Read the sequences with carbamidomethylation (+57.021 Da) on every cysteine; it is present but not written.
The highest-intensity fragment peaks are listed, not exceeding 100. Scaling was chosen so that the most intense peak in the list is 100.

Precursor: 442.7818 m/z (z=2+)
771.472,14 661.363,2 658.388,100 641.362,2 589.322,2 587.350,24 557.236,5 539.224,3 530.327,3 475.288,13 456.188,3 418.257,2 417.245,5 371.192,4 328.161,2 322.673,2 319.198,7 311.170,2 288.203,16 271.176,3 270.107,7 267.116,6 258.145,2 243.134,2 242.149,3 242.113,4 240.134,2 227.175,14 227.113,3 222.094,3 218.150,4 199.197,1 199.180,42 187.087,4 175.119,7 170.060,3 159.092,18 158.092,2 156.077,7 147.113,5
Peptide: LLAGLEIR
Conf.: very high, 99%
Molecular formula: C40H73N11O11; Precursor error: -0.1 ppm; Bonds covered: 7 of 7; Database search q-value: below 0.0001; From protein: Uncharacterized protein (B9G79_00900, A0A1Z3NCZ7); Location: 54-61; Stretches of unproven order: none
Identified fragments:
- 658.388: y6
- 199.180: a2
- 587.350: y5
- 288.203: y2
- 227.175: b2
- 771.472: y7
- 175.119: y1
- 417.245: y3
- 371.192: internal AGLE
- 271.176: y2-NH3
- 530.327: y4
- 242.149: internal LAG
- 641.362: y6-NH3
- 158.092: y1-NH3
- 243.134: internal LE

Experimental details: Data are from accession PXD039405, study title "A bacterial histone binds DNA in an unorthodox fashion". Cleavage enzyme: trypsin. The fragmentation method was HCD.